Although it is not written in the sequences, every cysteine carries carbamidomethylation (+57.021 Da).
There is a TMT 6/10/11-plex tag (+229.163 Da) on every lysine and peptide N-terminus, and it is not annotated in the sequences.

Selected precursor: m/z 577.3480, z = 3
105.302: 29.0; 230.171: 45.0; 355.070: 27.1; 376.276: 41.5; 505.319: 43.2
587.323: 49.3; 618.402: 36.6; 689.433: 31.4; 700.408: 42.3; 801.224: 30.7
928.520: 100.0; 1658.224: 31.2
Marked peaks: y1 376.276; y2 505.319; y3 618.402; y4 689.433; b3 587.323; b4 700.408; b6 928.520; intact tag 230.171
Match: LEDLLDLALEK - confident
Mods: only the fixed ones | Elemental formula: C73[13C]8H138N14[15N]2O24 | Monoisotopic mass: 1729.0279 Da | Precursor mass error: -3.3 ppm | Matched intensity: 77% | Bonds covered: 7 of 10 | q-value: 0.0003 | Observed mass: 1729.022 Da

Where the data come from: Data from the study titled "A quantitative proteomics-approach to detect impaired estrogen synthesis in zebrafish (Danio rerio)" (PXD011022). The sample is from Danio rerio. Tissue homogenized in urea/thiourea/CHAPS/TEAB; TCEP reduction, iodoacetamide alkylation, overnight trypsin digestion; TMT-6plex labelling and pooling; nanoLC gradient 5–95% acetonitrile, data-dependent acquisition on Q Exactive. Experimental condition: material: liver; time: 21 days exposure. The proteins had been digested by trypsin. Data acquired on Q Exactive.